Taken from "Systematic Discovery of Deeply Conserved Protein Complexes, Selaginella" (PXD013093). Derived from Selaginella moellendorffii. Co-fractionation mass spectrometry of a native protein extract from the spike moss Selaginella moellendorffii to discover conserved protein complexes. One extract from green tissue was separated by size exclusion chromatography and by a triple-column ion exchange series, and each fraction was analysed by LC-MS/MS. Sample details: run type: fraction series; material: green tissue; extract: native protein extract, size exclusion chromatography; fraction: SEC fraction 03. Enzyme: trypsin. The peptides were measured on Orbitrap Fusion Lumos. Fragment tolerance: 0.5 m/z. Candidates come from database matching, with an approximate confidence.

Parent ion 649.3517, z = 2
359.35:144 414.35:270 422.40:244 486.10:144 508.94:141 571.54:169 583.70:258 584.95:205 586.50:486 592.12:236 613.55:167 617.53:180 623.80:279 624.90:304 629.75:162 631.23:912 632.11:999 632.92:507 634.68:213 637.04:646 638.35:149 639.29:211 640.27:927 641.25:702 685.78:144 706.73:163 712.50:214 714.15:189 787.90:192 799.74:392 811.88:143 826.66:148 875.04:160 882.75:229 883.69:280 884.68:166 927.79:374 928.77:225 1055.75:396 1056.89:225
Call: NQQQNVNLALR - 99%
Calculated mass: 1296.6898 Da
Share of listed intensity explained: 30%
Neutral mass: 1296.689 Da
Fragment ions:
359.35  y3
586.50  y5
613.55  b5
640.27  parent-H2O²⁺
712.50  b6
799.74  y7
826.66  b7
927.79  y8
928.77  y8 iso1
1055.75  y9
1056.89  y9 iso1